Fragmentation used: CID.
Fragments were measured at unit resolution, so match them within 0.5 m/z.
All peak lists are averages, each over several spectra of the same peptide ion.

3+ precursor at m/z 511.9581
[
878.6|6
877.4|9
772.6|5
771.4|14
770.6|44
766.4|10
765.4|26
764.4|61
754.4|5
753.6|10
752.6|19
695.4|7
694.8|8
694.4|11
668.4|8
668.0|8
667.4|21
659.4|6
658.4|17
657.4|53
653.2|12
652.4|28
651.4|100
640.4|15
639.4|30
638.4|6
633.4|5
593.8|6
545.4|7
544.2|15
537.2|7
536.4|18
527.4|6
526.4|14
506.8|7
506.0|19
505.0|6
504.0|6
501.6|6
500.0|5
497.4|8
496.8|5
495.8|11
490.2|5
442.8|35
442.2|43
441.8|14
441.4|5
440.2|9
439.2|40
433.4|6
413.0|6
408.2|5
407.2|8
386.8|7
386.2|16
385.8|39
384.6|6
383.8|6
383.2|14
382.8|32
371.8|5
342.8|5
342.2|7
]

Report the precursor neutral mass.
Evaluating 3 × (m/z − 1.00728) gives 1532.852 Da.

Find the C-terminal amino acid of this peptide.
Lysine, i.e. K.

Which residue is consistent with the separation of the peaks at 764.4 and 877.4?
That is a gap of 113.0, so it matches leucine or isoleucine (L/I) (residue mass 113.1).

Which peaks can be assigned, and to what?
382.8: y6++, 385.8: b7++, 407.2: y3+, 439.2: y7++, 442.2: b8++, 495.8: y8++, 526.4: b5-H2O+, 527.4: b5-H2O+ isotope, 536.4: y4+, 544.2: b5+, 633.4: y5-H2O+, 651.4: y5+, 652.4: y5+ isotope, 657.4: b6+, 658.4: b6+ isotope, 667.4: y11++, 694.4: b12++, 764.4: y6+, 765.4: y6+ isotope, 770.6: b7+, 771.4: b7+ isotope, 877.4: y7+

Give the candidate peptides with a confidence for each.
LSFPVILIDEM[+15.9949]LK (0.99)